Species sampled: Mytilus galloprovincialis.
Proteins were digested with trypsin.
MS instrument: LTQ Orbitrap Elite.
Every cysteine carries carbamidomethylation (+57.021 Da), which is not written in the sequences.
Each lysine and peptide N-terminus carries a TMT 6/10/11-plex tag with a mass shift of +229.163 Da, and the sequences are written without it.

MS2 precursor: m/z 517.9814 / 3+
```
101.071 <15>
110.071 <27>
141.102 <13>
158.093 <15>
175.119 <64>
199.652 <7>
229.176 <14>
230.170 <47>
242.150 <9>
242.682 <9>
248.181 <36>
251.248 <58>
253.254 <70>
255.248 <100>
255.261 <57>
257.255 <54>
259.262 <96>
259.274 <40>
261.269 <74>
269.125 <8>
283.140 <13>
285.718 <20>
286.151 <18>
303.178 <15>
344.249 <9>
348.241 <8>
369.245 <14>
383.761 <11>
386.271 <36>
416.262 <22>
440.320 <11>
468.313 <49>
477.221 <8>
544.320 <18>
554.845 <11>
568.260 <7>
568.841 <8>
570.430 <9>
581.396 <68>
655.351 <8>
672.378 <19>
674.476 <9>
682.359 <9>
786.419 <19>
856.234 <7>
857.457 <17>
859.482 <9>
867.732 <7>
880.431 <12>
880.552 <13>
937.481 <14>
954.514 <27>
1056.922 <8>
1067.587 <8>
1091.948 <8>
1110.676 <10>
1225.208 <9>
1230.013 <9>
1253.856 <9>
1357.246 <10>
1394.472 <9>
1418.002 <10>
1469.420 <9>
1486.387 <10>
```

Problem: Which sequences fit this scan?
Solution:
  RVLPANQQIQR	0.99

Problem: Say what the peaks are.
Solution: 175.119 [y1], 303.178 [y2], 416.262 [y3], 544.320 [y4], 672.378 [y5], 786.419 [y6], 857.457 [y7], 954.514 [y8], 1067.587 [y9], 386.271 [b1], 348.241 [b4 2+], 383.761 [b5 2+], 880.552 [b6], 568.841 [b8 2+], 158.093 [y1-NH3], 286.151 [y2-NH3], 655.351 [y5-NH3], 937.481 [y8-NH3], 468.313 [b2-NH3], 581.396 [b3-NH3], 570.430 [a3], 283.140 [int(PAN)], 101.071 [immonium Q], 230.170 [tag ion]

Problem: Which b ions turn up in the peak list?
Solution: b1, b4, b5, b6 and b8.

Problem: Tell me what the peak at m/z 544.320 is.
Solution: At m/z 544.320 the ion is y4, which denotes the last 4 residues (QIQR), charge 1+.